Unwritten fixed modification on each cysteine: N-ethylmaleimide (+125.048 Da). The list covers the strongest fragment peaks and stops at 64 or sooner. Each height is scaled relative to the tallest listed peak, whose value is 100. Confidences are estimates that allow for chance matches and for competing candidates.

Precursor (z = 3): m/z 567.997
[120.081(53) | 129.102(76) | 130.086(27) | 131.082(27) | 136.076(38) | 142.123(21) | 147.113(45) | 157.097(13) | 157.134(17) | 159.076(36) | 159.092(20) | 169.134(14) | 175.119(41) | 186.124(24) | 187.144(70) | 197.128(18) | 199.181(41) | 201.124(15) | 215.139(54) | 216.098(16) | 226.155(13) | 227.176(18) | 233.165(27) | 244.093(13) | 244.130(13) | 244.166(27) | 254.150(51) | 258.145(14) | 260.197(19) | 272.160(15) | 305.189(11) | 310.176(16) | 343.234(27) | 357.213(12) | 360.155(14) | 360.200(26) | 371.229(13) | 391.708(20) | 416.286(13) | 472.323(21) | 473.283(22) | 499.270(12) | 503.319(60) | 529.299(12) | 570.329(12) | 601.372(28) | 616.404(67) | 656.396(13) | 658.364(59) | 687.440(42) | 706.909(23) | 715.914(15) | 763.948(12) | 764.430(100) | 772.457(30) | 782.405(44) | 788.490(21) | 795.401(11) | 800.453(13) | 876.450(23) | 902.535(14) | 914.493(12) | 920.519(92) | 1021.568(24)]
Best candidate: GTLGKTELNTAISGVLK
Confidence in the match: secure, 99%
Calculated monoisotopic mass: 1700.9672 Da | Matched intensity: 38% | Cleavages seen: 10 of 16 | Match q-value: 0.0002
Identified fragments: {"y1-H2O": 129.102, "y1-NH3": 130.086, "a2": 131.082, "y1": 147.113, "b2": 159.076, "int SGV": 244.130, "a3": 244.166, "b3-H2O": 254.150, "int ISG": 258.145, "y2": 260.197, "b3": 272.160, "int ISGV": 357.213, "y4": 416.286, "b10-H2O++": 499.270, "y5": 503.319, "y6": 616.404, "y7": 687.440, "y14-H2O++": 706.909, "y14++": 715.914, "y15-NH3++": 763.948, "y15++": 772.457, "y8": 788.490, "b8": 800.453, "y9": 902.535, "b9": 914.493}

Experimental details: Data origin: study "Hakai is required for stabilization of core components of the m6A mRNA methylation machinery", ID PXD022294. The sample derives from Drosophila melanogaster. Recorded for this sample: strain: S2R+; material: cells; genotype: control knockdown (lacZ dsRNA). The proteins had been digested by trypsin. Data were collected with HCD fragmentation on Q Exactive Plus.